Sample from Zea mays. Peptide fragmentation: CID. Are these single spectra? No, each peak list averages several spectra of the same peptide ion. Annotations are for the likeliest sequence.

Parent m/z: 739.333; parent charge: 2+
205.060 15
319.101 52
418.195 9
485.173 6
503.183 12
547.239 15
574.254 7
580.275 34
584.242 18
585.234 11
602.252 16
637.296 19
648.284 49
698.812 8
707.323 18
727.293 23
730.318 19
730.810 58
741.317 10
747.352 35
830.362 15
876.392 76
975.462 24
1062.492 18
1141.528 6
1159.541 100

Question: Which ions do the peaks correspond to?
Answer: 418.20: y3, 547.24: y4, 648.28: y5, 747.35: y6, 876.39: y7, 975.46: y8, 1062.49: y9, 1159.54: y10, 580.28: y10(2+), 637.30: y11(2+), 205.06: b2, 319.10: b3, 503.18: b5, 602.25: b6, 830.36: b8, 1141.53: y10-H2O, 485.17: b5-H2O, 584.24: b6-H2O, 585.23: b6-NH3, 574.25: a6, 707.32: precursor-CH4SO(2+), 730.32: precursor-H2O(2+), 730.81: precursor-NH3(2+)

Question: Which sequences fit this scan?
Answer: {"M[Oxidation]GNPSVEVTEENR": 0.99}

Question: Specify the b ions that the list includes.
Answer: b2, b3, b5, b6 and b8.

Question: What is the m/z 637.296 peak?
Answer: The peak at m/z 637.296 is y11(2+): the last 11 residues (NPSVEVTEENR), charge 2+.